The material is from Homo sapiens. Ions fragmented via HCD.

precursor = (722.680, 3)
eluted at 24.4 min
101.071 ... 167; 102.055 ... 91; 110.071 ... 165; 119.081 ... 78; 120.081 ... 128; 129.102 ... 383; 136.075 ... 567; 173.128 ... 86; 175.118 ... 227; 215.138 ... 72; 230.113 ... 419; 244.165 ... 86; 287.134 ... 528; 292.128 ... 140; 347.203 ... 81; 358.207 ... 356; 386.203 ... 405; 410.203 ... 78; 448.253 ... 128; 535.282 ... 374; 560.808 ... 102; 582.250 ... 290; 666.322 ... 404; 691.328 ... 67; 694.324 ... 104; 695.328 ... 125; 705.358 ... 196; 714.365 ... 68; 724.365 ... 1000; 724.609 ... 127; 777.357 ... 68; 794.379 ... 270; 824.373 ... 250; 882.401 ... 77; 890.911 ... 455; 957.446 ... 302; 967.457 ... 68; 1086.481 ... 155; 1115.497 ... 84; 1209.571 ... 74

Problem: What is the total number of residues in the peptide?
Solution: A total of 20 residues.

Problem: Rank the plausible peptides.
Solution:
* TQGVPPSQGDLEYQMSTTAR (firm)

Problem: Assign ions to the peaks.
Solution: 136.075 = immonium Y; 287.134 = b3; 890.911 = y16^2; 230.113 = b2; 386.203 = b4; 666.322 = y6; 535.282 = y5; 358.207 = a4; 957.446 = y8; 582.250 = int. PPSQGD; 794.379 = y7; 175.118 = y1; 101.071 = immonium Q; 1086.481 = y9; 292.128 = int. YQ; 448.253 = y4; 102.055 = immonium E; 347.203 = y3; 410.203 = int. PPSQ; 882.401 = y16-NH3^2; 1209.571 = b12; 777.357 = y7-NH3

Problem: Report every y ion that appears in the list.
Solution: y1, y3, y4, y5, y6, y7, y8, y9 and y16.

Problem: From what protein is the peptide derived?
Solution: Junction plakoglobin (JUP, P14923), residues 62 to 81.

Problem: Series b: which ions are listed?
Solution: b2, b3, b4 and b12.